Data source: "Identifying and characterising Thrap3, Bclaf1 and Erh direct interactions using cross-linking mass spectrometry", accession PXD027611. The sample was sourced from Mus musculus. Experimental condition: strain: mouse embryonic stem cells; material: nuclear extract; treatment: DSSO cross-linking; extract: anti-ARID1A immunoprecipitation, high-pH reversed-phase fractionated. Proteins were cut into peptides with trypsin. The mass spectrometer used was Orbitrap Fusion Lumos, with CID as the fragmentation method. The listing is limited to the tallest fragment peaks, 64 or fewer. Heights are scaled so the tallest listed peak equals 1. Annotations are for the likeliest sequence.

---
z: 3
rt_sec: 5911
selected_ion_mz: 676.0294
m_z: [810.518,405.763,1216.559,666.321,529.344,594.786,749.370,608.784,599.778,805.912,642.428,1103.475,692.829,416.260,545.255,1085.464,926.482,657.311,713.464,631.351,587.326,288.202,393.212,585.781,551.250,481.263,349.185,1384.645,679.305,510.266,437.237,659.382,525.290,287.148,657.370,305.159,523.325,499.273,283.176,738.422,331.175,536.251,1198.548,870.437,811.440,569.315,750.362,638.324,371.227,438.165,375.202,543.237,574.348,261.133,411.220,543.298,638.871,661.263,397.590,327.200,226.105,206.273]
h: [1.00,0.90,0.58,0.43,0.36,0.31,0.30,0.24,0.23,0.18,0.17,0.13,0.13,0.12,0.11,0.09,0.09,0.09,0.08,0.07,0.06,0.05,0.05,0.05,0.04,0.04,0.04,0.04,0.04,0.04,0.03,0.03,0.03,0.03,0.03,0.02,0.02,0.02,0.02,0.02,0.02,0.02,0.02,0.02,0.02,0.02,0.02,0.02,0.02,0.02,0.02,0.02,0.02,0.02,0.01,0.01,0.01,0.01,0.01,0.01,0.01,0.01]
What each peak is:
288.202 → y2
416.260 → y3
529.344 → y4
642.428 → y5
713.464 → y6
810.518 → y7
405.763 → y7^2
574.348 → y10^2
638.871 → y11^2
738.422 → y13^2
438.165 → b3
551.250 → b4
679.305 → b5
1103.475 → b9
1216.559 → b10
608.784 → b10^2
657.311 → b11^2
1384.645 → b12
692.829 → b12^2
749.370 → b13^2
805.912 → b14^2
926.482 → b16^2
1085.464 → b9-H2O
543.237 → b9-H2O^2
1198.548 → b10-H2O
599.778 → b10-H2O^2
523.325 → internal PALIQ
Leading candidate: [-17.0265]-QYYLQAEHSLPALIQIR, 99%
Modifications: cyclisation to pyroglutamate on the N-terminus; Calculated monoisotopic mass: 2025.0684 Da; Precursor error: -1.0 ppm; Cleavages seen: 13 of 16; From protein: Programmed cell death protein 7 (Pdcd7, Q9WTY1); Residues: 426-442; Organism: Mus musculus; Measured neutral mass: 2025.066 Da